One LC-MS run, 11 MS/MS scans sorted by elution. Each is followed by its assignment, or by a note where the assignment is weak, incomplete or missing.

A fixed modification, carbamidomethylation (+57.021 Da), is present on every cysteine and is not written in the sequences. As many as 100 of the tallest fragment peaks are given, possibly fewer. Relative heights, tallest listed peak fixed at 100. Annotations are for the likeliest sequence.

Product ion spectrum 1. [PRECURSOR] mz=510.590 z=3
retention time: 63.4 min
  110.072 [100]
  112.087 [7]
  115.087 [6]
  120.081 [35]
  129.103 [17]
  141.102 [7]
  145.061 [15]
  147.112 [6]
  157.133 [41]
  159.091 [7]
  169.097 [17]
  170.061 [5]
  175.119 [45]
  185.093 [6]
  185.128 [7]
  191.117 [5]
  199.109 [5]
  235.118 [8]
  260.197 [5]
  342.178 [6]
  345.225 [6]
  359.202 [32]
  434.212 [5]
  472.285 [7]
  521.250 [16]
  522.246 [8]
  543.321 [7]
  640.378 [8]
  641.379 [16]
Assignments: -
ID: unassigned

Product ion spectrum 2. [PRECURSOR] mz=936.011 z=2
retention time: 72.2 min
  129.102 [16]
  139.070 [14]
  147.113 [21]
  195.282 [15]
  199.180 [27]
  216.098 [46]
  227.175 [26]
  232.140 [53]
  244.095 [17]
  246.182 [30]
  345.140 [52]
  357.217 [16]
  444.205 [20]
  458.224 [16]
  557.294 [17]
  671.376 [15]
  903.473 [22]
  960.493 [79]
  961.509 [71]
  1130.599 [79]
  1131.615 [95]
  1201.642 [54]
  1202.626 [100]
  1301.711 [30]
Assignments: -
ID: not identified

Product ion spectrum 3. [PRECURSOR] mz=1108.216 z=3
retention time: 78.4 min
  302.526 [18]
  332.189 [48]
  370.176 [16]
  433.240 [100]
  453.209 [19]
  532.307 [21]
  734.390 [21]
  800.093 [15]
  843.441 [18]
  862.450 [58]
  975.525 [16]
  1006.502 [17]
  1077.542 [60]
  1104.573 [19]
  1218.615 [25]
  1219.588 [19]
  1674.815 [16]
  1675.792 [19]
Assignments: -
ID: no reliable match

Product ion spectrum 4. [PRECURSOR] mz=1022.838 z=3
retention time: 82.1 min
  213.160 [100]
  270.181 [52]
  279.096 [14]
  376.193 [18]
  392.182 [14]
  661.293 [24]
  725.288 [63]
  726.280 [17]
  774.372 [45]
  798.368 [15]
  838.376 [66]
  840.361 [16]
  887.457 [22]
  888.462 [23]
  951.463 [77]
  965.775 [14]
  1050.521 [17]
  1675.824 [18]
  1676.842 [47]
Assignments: -
ID: unidentified

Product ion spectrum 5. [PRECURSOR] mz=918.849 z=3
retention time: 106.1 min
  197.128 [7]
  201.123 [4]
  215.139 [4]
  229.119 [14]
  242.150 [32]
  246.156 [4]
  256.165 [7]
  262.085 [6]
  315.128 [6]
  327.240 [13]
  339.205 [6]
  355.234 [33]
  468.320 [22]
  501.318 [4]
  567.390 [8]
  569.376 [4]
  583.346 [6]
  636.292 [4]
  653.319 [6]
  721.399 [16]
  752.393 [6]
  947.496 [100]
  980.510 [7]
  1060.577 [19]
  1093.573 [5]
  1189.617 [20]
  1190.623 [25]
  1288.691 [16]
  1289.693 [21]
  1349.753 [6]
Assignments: -
ID: no confident match

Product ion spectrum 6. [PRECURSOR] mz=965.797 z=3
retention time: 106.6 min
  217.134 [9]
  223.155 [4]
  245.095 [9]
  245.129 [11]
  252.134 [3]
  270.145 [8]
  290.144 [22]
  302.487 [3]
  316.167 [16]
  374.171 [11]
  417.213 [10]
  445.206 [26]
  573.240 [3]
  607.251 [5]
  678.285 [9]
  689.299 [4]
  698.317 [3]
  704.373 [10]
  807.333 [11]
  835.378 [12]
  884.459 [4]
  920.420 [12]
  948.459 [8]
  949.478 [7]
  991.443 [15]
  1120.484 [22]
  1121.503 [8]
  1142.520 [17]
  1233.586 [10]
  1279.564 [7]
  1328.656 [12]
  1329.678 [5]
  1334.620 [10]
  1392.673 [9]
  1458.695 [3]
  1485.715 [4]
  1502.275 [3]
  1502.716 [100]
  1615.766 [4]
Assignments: -
ID: not identified
Some peaks fit a peptide that may have been co-isolated: APFEPM(+15.99)PAGVEHIPATIEALEAAMDDR (3+, m/z 965.46): y2 290.144, b3 316.167, b4 445.206, y5 607.251, y6 678.285, b6 689.299, y7 807.333, y8 920.420, b11 1142.520, y11 1233.586, y12 1334.620, y14 1502.716

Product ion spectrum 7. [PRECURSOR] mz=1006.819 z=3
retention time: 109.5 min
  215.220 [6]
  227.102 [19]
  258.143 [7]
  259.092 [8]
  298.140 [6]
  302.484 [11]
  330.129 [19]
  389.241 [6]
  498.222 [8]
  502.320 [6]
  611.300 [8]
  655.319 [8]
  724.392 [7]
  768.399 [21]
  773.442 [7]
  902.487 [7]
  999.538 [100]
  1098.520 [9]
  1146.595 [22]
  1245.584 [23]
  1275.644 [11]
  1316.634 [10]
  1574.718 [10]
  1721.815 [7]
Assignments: -
ID: no confident match

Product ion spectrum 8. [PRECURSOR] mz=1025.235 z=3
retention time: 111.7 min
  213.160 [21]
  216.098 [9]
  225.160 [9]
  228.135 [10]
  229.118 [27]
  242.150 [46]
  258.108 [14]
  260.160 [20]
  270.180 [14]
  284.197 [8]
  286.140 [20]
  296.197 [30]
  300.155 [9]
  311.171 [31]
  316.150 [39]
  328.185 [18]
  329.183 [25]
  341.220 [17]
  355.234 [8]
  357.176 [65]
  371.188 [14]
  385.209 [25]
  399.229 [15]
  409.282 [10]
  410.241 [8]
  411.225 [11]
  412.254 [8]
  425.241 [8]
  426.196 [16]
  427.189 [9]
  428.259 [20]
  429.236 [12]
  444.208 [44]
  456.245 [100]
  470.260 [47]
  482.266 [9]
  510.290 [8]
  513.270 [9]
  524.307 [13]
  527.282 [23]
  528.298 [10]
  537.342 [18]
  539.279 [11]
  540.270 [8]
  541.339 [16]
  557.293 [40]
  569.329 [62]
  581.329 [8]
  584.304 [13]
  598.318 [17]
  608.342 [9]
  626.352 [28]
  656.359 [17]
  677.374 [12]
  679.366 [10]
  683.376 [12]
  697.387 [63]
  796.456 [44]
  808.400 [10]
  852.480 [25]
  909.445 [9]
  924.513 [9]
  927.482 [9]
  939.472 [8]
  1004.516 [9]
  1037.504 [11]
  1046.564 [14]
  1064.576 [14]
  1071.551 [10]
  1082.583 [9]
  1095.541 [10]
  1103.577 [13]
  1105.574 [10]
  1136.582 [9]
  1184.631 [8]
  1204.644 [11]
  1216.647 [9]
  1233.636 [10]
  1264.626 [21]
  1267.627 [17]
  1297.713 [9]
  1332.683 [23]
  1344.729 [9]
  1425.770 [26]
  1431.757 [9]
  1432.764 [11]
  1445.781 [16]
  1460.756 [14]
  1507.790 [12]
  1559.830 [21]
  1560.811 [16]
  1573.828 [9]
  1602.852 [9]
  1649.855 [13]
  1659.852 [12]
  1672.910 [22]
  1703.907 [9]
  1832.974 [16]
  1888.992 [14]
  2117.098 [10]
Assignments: -
ID: unidentified

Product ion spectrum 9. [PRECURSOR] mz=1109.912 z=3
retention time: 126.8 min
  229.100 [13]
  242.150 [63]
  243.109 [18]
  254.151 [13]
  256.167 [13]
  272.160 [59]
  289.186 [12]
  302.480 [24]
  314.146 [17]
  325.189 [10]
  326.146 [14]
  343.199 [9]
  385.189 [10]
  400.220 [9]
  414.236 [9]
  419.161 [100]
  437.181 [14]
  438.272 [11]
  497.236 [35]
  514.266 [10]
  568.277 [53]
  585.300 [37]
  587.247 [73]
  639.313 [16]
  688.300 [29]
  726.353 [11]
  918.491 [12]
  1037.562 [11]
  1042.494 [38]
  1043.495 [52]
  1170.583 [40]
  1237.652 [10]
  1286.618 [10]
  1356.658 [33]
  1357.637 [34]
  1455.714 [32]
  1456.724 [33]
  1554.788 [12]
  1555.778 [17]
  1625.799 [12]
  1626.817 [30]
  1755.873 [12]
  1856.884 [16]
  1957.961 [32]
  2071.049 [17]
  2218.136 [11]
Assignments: -
ID: unknown

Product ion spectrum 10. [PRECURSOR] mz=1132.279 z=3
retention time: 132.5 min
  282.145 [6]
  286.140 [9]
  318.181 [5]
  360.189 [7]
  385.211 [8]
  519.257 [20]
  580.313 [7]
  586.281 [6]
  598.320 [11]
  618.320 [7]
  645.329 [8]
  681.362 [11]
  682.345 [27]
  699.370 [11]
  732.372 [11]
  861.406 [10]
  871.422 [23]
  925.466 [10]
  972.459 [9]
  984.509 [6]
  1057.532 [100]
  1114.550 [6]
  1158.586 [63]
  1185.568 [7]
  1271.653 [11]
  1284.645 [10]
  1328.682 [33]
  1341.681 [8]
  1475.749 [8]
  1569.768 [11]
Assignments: -
ID: no confident match

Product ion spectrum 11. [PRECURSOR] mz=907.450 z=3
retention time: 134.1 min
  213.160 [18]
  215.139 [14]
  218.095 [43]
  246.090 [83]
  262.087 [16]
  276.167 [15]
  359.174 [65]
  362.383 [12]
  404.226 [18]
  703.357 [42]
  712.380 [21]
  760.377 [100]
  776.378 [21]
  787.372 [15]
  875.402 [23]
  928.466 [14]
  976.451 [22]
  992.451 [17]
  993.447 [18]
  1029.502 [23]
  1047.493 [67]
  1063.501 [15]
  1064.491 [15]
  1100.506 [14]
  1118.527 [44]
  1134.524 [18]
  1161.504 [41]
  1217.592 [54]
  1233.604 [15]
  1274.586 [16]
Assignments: -
ID: no confident match
Some peaks fit a peptide that may have been co-isolated: NMITGAAQM(+15.99)DGAILVVAATDGPMAQTR (3+, m/z 907.11): b2 246.090, y2 276.167, b3 359.174, y3 404.226, y6 703.357, y7 760.377, b8 787.372, y8 875.402, y9 976.451, y10 1047.493, y11 1118.527, y12 1217.592

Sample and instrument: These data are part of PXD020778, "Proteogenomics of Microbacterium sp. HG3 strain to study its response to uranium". Sample origin: Microbacterium sp. Experimental condition: strain: HG3. Enzyme used for proteolysis: trypsin. Analysis was carried out on Q Exactive HF.